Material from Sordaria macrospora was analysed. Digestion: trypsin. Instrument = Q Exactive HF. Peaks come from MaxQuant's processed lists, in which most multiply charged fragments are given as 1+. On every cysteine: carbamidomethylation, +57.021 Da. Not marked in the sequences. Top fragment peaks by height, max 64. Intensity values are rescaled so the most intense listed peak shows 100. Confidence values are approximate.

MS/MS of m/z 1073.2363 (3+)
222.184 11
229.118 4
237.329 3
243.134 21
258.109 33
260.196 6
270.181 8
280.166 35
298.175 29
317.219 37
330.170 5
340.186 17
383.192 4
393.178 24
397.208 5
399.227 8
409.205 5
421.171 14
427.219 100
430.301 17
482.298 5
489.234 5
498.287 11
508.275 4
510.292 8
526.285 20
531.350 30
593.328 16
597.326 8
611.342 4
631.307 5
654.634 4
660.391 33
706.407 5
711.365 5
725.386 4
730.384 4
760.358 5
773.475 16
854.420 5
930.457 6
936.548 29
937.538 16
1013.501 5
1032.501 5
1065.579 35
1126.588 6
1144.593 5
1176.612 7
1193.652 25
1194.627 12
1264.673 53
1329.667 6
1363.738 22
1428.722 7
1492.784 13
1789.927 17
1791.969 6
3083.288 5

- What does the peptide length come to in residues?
  31 residues in total.

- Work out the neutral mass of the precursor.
  3216.687 Da, which is the difference m/z − 1.00728 multiplied by 3.

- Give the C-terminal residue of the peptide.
  Lysine, i.e. K.

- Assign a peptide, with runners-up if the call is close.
  AEGYPIEGLTIGAGVPSIEVAQEYIETLGLK
Posterior probability: 99%

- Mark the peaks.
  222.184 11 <unknown>
229.118 4 <int EV>
237.329 3 <unknown>
243.134 21 <int IE>
258.109 33 <b3+>
260.196 6 <y2+>
270.181 8 <unknown>
280.166 35 <int PSI-H2O>
298.175 29 <int PSI>
317.219 37 <y3+>
330.170 5 <unknown>
340.186 17 <int PIE>
383.192 4 <unknown>
393.178 24 <a4+>
397.208 5 <int PIEG>
399.227 8 <unknown>
409.205 5 <unknown>
421.171 14 <b4+>
427.219 100 <int PSIE>
430.301 17 <y4+>
482.298 5 <unknown>
489.234 5 <unknown>
498.287 11 <unknown>
508.275 4 <unknown>
510.292 8 <int PIEGL>
526.285 20 <int PSIEV>
531.350 30 <y5+>
593.328 16 <unknown>
597.326 8 <y10++>
611.342 4 <int PIEGLT>
631.307 5 <b6+>
654.634 4 <unknown>
660.391 33 <y6+>
706.407 5 <unknown>
711.365 5 <unknown>
725.386 4 <unknown>
730.384 4 <unknown>
760.358 5 <b7+>
773.475 16 <y7+>
854.420 5 <unknown>
930.457 6 <b9+>
936.548 29 <y8+>
937.538 16 <unknown>
1013.501 5 <b10-H2O+>
1032.501 5 <unknown>
1065.579 35 <y9+>
1126.588 6 <b11-H2O+>
1144.593 5 <b11+>
1176.612 7 <y10-NH3+>
1193.652 25 <y10+>
1194.627 12 <unknown>
1264.673 53 <y11+>
1329.667 6 <b14+>
1363.738 22 <y12+>
1428.722 7 <b15+>
1492.784 13 <y13+>
1789.927 17 <unknown>
1791.969 6 <unknown>
3083.288 5 <unknown>